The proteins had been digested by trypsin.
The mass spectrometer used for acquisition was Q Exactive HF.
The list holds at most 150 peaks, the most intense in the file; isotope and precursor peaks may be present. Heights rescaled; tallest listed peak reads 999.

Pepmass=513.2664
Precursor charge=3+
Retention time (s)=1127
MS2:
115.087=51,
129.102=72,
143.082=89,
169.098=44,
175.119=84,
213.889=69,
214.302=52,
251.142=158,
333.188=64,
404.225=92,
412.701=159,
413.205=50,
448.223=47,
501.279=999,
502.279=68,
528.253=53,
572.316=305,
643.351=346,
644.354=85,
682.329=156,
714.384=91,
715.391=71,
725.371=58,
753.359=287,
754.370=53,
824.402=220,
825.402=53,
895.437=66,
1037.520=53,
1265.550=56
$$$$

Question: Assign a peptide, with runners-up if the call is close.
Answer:
* DAARNPGAAAAAPASAR (99%)

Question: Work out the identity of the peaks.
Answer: 115.087: internal AA-28, 143.082: internal AA, 169.098: internal AP, 175.119: y1, 251.142: y5^2+, 333.188: y3, 404.225: y4, 412.701: b9^2+, 413.205: b9^2+ iso1, 448.223: b10^2+, 501.279: y5, 502.279: y5 iso1, 528.253: b5, 572.316: y6, 643.351: y7, 644.354: y7 iso1, 682.329: b7, 714.384: y8, 715.391: y8 iso1, 725.371: a8, 753.359: b8, 824.402: b9, 825.402: b9 iso1, 895.437: b10, 1037.520: b12